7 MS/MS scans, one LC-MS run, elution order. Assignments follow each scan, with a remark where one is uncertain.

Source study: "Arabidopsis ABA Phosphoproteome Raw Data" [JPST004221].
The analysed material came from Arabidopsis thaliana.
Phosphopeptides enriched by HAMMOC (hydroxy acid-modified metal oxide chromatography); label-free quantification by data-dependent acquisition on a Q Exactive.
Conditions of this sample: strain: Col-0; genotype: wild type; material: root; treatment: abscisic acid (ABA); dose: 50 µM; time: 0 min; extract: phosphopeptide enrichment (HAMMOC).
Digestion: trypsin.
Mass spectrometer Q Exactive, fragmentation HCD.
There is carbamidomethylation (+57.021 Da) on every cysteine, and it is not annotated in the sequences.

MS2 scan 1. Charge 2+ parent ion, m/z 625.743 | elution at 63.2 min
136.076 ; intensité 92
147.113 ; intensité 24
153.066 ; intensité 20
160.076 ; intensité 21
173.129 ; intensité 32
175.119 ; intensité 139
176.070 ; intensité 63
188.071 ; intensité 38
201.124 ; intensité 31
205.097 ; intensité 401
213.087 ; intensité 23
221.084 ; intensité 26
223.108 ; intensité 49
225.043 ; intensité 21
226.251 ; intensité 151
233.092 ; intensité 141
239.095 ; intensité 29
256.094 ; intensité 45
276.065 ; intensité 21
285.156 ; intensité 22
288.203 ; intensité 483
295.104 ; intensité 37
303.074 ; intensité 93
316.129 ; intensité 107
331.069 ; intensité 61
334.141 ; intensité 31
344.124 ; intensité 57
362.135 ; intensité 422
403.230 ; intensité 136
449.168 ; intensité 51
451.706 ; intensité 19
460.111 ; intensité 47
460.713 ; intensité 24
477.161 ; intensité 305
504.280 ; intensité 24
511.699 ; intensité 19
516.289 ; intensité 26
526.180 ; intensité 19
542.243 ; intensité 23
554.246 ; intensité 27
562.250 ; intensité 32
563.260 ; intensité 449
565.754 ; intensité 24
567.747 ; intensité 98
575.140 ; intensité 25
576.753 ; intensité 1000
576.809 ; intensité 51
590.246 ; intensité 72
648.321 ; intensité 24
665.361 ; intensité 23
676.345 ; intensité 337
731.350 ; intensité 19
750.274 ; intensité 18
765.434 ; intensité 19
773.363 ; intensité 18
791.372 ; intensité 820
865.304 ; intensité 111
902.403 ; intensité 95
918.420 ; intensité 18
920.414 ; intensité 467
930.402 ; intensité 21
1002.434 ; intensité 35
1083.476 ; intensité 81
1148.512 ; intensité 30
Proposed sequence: S(+79.97)YEDLCDLR
Confidence in the match: 0.99
Alternative assignments: none in contention
PTMs: phosphorylation on S1 | Chemical formula: C48H76N13O22PS | Neutral mass: 1249.471 Da | Residues whose order the peaks leave open: none
What each peak is:
136.08  immonium Y
175.12  y1
233.09  b2-H3PO4
276.07  internal-CD
288.20  y2
303.07  a2
331.07  b2
362.14  b3-H3PO4
403.23  y3
451.71  y7-H2O^2
460.11  b3
460.71  y7^2
477.16  b4-H3PO4
542.24  y8^2
563.26  y4
575.14  b4
576.75  p-H3PO4^2
590.25  b5-H3PO4
676.35  y5
750.27  b6-H3PO4
773.36  y6-H2O
791.37  y6
865.30  b7-H3PO4
902.40  y7-H2O
920.41  y7
1083.48  y8

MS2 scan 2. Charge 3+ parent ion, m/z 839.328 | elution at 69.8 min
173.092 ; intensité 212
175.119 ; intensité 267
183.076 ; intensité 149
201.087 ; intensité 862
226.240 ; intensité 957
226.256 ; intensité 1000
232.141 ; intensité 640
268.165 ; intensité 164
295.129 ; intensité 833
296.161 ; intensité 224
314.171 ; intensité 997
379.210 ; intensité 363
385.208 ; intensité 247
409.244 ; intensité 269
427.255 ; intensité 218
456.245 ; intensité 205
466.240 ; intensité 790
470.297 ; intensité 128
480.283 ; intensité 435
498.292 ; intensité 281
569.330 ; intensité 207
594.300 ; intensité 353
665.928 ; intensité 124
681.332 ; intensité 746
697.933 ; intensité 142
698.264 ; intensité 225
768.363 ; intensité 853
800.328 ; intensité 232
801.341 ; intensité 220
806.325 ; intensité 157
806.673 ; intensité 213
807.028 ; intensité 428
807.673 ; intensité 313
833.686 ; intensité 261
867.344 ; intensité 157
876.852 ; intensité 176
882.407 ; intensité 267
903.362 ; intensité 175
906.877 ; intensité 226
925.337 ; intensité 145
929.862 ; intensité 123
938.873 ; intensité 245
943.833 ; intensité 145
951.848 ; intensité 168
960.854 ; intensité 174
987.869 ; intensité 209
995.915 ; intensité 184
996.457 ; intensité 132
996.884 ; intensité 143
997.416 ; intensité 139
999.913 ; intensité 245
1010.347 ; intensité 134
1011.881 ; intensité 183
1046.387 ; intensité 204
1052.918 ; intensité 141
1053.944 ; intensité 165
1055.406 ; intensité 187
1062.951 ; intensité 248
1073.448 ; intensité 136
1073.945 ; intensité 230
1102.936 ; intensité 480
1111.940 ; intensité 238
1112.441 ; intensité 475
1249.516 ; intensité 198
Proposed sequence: EAILAAGNESDS(+79.97)S(+79.97)DNNSSQSFGR
Confidence in the match: 0.35
Alternative assignments: EAILAAGNES(+79.97)DSS(+79.97)DNNSSQSFGR (0.35); EAILAAGNES(+79.97)DS(+79.97)SDNNSSQSFGR (0.30)
Neutral mass: 2514.962 Da
What each peak is (best match):
173.09  a2
175.12  y1
183.08  b2-H2O
201.09  b2
232.14  y2
296.16  b3-H2O
314.17  b3
379.21  y3
409.24  b4-H2O
427.26  b4
466.24  y4
470.30  a5
480.28  b5-H2O
498.29  b5
569.33  b6
594.30  y5
681.33  y6
768.36  y7
806.67  p-H3PO4^3
882.41  y8
925.34  y17-H3PO4^2
960.85  y18-H3PO4^2
996.46  y9
1052.92  y20-H3PO4^2

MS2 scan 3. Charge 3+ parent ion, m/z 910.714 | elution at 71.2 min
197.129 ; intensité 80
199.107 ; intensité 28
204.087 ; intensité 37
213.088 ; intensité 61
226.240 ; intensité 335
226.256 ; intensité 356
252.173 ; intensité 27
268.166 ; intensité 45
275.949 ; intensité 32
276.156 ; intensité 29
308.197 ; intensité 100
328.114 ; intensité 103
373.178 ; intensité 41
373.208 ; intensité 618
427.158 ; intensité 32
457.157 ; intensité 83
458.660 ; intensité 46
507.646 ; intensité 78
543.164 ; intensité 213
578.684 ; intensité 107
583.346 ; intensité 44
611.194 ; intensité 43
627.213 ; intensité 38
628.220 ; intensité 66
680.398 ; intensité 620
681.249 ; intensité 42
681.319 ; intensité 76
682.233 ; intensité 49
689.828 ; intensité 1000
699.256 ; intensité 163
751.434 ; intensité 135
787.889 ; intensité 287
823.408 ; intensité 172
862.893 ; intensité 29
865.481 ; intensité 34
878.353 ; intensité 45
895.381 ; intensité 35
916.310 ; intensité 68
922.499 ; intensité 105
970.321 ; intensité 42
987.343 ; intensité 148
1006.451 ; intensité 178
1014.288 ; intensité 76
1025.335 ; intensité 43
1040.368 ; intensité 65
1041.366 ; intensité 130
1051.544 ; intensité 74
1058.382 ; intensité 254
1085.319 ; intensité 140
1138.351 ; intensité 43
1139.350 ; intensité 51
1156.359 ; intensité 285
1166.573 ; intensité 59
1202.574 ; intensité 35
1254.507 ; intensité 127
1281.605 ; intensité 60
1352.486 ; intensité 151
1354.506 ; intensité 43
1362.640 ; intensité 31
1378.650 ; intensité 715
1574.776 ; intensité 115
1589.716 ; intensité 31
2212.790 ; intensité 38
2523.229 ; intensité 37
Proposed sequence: MDENDS(+79.97)GGQAAPVPDDEGNAPPLPEK
Confidence in the match: 0.99
Alternative assignments: none in contention
PTMs: phosphorylation on S6 | Chemical formula: C109H169N30O48PS | Neutral mass: 2729.120 Da | Residues whose order the peaks leave open: M1-Q9, P12-V13, P22-L23, E25-K26
What each peak is:
197.13  internal-PV
213.09  internal-PD
268.17  internal-APV
276.16  y2
308.20  internal-PPL
328.11  internal-PDD
373.21  y3
457.16  internal-PDDE
583.35  y5
628.22  internal-PDDEGN
680.40  y6
681.32  y13-NH3^2
689.83  y13^2
751.43  y7
787.89  y15^2
823.41  y16^2
865.48  y8
916.31  b9-H3PO4
922.50  y9
987.34  b10-H3PO4
1014.29  b9
1051.54  y10
1058.38  b11-H3PO4
1085.32  b10
1138.35  b11-H2O
1139.35  b11-H2O M+1
1156.36  b11
1166.57  y11
1254.51  b13-H3PO4
1281.61  y12
1352.49  b13
1378.65  y13
1574.78  y15

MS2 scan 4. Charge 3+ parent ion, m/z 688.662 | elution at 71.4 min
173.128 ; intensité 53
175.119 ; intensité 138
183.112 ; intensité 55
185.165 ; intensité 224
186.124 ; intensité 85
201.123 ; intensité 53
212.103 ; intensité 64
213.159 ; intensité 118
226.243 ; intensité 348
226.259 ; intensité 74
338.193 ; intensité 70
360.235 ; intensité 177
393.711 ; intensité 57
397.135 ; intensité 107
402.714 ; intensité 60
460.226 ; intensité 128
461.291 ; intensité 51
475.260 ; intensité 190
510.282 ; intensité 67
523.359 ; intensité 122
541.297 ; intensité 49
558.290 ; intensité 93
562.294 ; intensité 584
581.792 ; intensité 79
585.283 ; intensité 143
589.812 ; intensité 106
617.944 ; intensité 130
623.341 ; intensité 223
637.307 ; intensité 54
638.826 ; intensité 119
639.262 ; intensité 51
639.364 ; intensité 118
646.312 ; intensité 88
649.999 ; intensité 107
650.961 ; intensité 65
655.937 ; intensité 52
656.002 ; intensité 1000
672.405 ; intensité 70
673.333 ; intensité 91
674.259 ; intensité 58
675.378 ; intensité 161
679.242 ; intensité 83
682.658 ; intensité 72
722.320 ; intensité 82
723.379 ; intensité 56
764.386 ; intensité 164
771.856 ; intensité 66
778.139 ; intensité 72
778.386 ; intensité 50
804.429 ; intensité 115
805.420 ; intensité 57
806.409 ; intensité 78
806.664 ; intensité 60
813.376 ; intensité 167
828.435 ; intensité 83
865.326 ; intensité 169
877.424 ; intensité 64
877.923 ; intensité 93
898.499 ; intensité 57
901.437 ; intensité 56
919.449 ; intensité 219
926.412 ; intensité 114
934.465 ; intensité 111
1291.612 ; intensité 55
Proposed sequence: LVKT(+79.97)VTET(+79.97)IDEISDGRK
Confidence in the match: 0.90
Alternative assignments: LVKT(+79.97)VT(+79.97)ETIDEISDGRK (0.10)
PTMs: phosphorylation on T4 and phosphorylation on T8 | Chemical formula: C81H144N22O36P2 | Neutral mass: 2062.964 Da | Residues whose order the peaks leave open: K3-T4, T6-I9, G15-K17
What each peak is (best match):
173.13  internal-VT-CO
183.11  internal-VT-H2O
185.17  a2
201.12  internal-VT
213.16  b2
338.19  y6^2
360.24  y3
393.71  y7-H2O^2
402.71  y7^2
460.23  y8^2
475.26  y4
523.36  b5-H3PO4
558.29  y10-H3PO4^2
562.29  y5
581.79  b10-H3PO4^2
617.94  y15^3
646.31  b11-H3PO4^2
650.96  y16^3
656.00  p-H3PO4^3
673.33  y12-H3PO4^2
675.38  y6
682.66  p-H2O^3
722.32  y12^2
771.86  y13^2
804.43  y7
813.38  y14-H3PO4^2
877.42  y15-H3PO4^2
877.92  y15-H3PO4^2 M+1
901.44  y8-H2O
919.45  y8
926.41  y15^2
934.47  b8-H3PO4
1291.61  b11-H3PO4

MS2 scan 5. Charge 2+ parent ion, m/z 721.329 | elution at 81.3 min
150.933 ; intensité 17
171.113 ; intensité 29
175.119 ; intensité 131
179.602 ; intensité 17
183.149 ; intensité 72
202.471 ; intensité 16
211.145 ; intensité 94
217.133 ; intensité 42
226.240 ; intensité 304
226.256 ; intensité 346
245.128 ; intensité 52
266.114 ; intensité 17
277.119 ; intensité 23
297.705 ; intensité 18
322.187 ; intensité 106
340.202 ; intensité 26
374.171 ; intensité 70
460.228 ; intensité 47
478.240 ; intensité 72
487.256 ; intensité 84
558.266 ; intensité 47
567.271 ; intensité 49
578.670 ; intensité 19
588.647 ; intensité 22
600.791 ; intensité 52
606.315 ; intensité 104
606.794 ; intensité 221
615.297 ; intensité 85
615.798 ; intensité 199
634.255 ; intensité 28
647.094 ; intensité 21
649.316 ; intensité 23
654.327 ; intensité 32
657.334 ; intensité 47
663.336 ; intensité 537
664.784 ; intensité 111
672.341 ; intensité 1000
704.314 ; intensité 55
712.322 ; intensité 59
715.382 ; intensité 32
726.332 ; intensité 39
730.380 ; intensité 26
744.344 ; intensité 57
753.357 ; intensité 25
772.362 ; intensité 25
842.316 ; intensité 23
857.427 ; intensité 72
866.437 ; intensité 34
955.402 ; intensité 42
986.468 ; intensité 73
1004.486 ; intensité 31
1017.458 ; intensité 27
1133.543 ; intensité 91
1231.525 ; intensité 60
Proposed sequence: LPFELEHS(+79.97)SFR
Confidence in the match: 0.50
Alternative assignments: LPFELEHSS(+79.97)FR (0.45)
Neutral mass: 1440.643 Da
What each peak is (best match):
175.12  y1
183.15  a2
211.15  b2
217.13  internal-PF-CO
245.13  internal-PF
277.12  internal-FE
322.19  y2
340.20  b3-H2O
374.17  internal-PFE
478.24  y4-H3PO4
487.26  b4
567.27  y9-H3PO4^2
615.30  y5-H3PO4
615.80  y10-H3PO4^2
664.78  y10^2
672.34  p-H3PO4^2
712.32  p-H2O^2
744.34  y6-H3PO4
753.36  internal-PFELEH
842.32  y6
857.43  y7-H3PO4
866.44  b7
955.40  y7
986.47  y8-H3PO4
1133.54  y9-H3PO4
1231.53  y9

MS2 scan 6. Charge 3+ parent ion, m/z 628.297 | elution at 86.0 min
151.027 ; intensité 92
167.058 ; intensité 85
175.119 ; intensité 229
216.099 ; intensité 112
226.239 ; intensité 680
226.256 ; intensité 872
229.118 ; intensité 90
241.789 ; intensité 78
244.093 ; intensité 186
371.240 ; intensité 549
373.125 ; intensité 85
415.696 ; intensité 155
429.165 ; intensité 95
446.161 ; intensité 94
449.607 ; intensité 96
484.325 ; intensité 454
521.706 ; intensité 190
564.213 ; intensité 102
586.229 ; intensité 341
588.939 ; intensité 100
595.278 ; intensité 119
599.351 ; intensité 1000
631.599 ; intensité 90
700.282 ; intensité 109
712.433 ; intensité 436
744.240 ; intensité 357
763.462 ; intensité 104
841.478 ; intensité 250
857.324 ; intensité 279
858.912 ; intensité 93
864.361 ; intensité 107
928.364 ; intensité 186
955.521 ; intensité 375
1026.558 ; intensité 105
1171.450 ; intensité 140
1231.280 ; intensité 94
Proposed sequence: ARSS(+79.97)M(+15.99)DLANELDIPVR
Confidence in the match: 0.50
Alternative assignments: ARS(+79.97)SM(+15.99)DLANELDIPVR (0.45)
Neutral mass: 1881.869 Da
What each peak is (best match):
175.12  y1
216.10  internal-NE-CO
229.12  internal-DL
244.09  internal-NE
371.24  y3
415.70  b8-H3PO4^2
429.17  b7^2
484.33  y4
521.71  b9^2
586.23  b10^2
599.35  y5
700.28  b12^2
712.43  y6
744.24  b6
841.48  y7
857.32  b7
864.36  b8-CH4SO
928.36  b8
955.52  y8
1026.56  y9
1171.45  b10

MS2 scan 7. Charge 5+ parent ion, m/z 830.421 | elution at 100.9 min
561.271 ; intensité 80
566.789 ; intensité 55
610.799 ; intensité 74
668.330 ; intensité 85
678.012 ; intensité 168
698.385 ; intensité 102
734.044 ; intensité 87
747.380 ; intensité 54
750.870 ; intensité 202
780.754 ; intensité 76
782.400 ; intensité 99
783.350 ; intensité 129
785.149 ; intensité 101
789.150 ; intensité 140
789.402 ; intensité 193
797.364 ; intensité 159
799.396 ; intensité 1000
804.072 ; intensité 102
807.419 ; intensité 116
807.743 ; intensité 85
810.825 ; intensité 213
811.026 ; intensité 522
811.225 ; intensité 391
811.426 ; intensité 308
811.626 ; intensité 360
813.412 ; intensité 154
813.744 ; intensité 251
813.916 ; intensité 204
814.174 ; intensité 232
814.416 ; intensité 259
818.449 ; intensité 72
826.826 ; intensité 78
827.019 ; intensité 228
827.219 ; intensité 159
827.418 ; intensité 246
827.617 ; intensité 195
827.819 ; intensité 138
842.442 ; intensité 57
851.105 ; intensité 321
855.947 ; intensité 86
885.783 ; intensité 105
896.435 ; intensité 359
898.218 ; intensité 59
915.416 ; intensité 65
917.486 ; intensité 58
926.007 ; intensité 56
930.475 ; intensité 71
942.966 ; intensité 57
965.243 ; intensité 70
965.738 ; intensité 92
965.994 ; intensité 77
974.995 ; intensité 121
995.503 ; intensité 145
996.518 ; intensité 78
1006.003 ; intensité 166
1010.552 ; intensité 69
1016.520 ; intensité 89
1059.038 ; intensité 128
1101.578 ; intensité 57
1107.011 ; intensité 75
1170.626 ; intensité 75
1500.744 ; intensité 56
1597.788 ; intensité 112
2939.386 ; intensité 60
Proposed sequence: KYGPDGTVVALS(+79.97)PKPISSAPAPSHLPPPSSHVIDFSASEK
Confidence in the match: 0.85
Alternative assignments: none in contention
PTMs: phosphorylation on S12 | Chemical formula: C184H288N47O60P | Neutral mass: 4147.069 Da | Residues whose order the peaks leave open: K1-D5, G6-V9, A10-L11, S12-K14, P15-A19, P20-A21, P22-H24, P27-S30, F35-K40
What each peak is:
561.27  b5
566.79  y10^2
668.33  y6
678.01  y19^3
698.39  b14-H3PO4^2
734.04  y21^3
747.38  b14^2
750.87  y14^2
783.35  y7
799.40  y15^2
810.83  p-H3PO4^5
811.03  p-H3PO4^5 M+1
811.23  p-H3PO4^5 M+2
811.43  p-H3PO4^5 M+3
813.41  b24^3
813.74  b24^3 M+1
826.83  p-H2O^5
827.02  p-NH3^5
827.22  p-NH3^5 M+1
827.42  p-NH3^5 M+2
827.62  p-NH3^5 M+3
851.11  b25^3
855.95  y16^2
885.78  y26^3
896.44  y8
917.49  b9
926.01  b19-H3PO4^2
930.48  b18-H2O^2
965.99  b19-H2O^2
975.00  b19^2
995.50  y9
1016.52  y19^2
1059.04  b21^2
1101.58  b11
1170.63  b12-H3PO4
1500.74  y14
1597.79  y15